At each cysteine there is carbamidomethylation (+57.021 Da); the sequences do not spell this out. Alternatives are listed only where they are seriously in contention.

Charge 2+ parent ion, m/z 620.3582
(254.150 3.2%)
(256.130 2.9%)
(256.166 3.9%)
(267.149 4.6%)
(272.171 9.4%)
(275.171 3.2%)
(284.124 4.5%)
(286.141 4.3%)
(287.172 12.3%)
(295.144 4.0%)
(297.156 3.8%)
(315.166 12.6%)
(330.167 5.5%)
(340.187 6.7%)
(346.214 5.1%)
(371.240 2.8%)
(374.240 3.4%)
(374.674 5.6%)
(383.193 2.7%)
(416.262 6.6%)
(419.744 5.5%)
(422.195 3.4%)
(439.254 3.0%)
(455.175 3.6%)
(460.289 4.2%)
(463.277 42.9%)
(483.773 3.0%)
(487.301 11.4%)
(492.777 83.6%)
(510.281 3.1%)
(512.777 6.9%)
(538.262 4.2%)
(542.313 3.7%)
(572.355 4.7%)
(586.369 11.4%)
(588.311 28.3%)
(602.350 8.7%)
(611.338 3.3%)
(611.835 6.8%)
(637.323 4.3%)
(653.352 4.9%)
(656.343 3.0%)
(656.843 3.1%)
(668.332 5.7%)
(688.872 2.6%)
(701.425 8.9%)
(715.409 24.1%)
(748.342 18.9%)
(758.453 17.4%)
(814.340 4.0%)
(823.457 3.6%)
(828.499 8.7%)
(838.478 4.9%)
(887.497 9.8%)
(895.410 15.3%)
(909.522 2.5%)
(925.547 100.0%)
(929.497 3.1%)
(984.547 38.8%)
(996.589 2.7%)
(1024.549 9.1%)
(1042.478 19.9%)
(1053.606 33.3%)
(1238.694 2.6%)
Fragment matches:
y4 460.29
y6 701.43
y7 758.45
y8 887.50
y9 984.55
y9²⁺ 492.78
y10²⁺ 542.31
b3 256.17
y3-H2O 371.24
y9-H2O²⁺ 483.77
int GVP 254.15
int PEG 284.12
int GVPE 383.19
Likeliest peptide: VGVPEGLQATLR
Conf.: 99%
Modifications: none | Monoisotopic mass: 1238.6983 Da | Bonds covered: 6 of 11 | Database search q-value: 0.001 | From protein: SNF2/helicase domain protein (MXAN_5351, Q1D1H2) | Organism: Myxococcus xanthus | Order not shown by the fragments: V1-G2, L7-Q8, A9-R12

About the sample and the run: Taxonomy: Myxococcus xanthus DK 1622. Digestion: trypsin. The peptide ions were fragmented by HCD; the mass spectrometer was Orbitrap Exploris 480.